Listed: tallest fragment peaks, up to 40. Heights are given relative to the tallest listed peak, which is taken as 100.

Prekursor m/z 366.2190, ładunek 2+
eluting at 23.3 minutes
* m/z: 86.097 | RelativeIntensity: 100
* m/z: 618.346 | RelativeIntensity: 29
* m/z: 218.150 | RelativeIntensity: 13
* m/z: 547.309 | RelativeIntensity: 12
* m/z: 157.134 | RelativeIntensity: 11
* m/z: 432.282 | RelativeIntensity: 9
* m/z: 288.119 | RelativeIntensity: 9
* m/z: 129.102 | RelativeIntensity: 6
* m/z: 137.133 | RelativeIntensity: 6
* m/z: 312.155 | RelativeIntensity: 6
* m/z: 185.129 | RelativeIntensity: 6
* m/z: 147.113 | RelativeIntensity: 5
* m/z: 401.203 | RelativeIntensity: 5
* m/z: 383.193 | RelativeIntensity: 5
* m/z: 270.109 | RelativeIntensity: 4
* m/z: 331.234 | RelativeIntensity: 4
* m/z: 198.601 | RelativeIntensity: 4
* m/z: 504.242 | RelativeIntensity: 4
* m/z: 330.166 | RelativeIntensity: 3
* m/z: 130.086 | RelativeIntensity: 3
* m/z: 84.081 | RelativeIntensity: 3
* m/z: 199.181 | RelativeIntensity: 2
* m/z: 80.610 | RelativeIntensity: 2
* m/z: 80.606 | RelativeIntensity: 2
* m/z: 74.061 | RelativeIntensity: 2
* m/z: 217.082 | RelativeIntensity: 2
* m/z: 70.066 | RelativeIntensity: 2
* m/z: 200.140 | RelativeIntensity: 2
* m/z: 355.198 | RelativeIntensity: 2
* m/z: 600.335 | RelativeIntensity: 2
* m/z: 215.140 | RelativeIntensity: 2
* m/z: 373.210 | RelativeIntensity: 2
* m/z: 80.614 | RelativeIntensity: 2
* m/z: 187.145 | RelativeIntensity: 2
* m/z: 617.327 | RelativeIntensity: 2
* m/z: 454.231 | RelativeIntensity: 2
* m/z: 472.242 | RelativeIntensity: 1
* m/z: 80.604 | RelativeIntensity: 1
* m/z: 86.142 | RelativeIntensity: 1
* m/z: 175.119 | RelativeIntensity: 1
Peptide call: IADTLAK
Confidence in the match: 99%
Formula: C32H58N8O11; Matched intensity: 88%; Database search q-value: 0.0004; Protein match: Uncharacterized protein (FUT82_09835, A0A0B7GVI6); Position in protein: 174-180; Order not fixed by the main ion series: none
Fragment ions: 74.061 [imm T] | 84.081 [imm K-NH3] | 86.097 [imm L/I] | 129.102 [y1-H2O] | 130.086 [y1-NH3] | 147.113 [y1] | 157.134 [a2] | 185.129 [b2] | 187.145 [int TL-CO] | 200.140 [y2-H2O] | 215.140 [int TL] | 217.082 [int DT] | 218.150 [y2] | 270.109 [int ADT-H2O] | 288.119 [int ADT] | 312.155 [int DTL-H2O] | 330.166 [int DTL] | 331.234 [y3] | 373.210 [a4] | 383.193 [b4-H2O] | 401.203 [b4] | 432.282 [y4] | 547.309 [y5] | 600.335 [y6-H2O] | 618.346 [y6]

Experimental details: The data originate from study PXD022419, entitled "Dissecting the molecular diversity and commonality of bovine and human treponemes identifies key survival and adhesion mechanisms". Recorded for this sample: organism: Treponema phagedenis; material: cell pellet. Proteins were subjected to digestion with trypsin. Acquisition instrument: Q Exactive.